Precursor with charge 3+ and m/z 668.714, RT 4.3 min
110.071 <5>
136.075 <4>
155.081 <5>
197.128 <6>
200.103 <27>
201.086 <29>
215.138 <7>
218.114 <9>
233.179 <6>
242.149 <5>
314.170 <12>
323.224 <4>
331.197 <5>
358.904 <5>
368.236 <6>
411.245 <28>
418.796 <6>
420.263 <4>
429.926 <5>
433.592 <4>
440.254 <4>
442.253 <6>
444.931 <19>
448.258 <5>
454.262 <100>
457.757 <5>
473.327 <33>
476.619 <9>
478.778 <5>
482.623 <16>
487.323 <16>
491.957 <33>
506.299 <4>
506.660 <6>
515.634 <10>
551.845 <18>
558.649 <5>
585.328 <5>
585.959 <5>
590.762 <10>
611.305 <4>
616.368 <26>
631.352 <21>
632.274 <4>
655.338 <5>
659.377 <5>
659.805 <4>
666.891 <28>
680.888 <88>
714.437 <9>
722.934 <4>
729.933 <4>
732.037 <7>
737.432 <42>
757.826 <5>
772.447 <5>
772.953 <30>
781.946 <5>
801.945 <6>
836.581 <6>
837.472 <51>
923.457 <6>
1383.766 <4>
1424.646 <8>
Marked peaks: {"y2": 218.11, "y3": 331.20, "b2": 836.58, "b2^2+": 418.80, "b3^2+": 487.32, "b4^2+": 551.85, "b5^2+": 616.37, "b6^2+": 680.89, "b7^2+": 737.43, "b8^2+": 772.95, "b9^2+": 837.47, "y2-H2O": 200.10, "y2-NH3": 201.09, "y3-NH3": 314.17, "immonium H": 110.07}
Matches:
  [TMTpro]-K[TMTpro]VHEEEIAELQA - 0.99
Molecular formula: C76[13C]14H148N18[15N]4O28
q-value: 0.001
Protein match: Neurofilament light polypeptide (NEFL, P07196)
Organism: Homo sapiens
Specificity: one end was not made by the enzyme
Order not shown by the fragments: K1-V2, Q11-A12

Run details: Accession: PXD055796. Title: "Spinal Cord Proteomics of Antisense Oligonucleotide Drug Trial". This sample is of Homo sapiens origin. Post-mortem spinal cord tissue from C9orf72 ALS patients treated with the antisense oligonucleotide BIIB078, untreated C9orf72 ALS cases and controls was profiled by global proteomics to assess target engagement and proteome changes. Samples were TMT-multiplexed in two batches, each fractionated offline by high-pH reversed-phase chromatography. Conditions of this sample: run type: fraction series; material: spinal cord tissue; extract: high-pH reversed-phase peptide fraction; fraction: 57. For digestion, trypsin was used. For these measurements the instrument was Orbitrap Astral and fragmentation was done by HCD.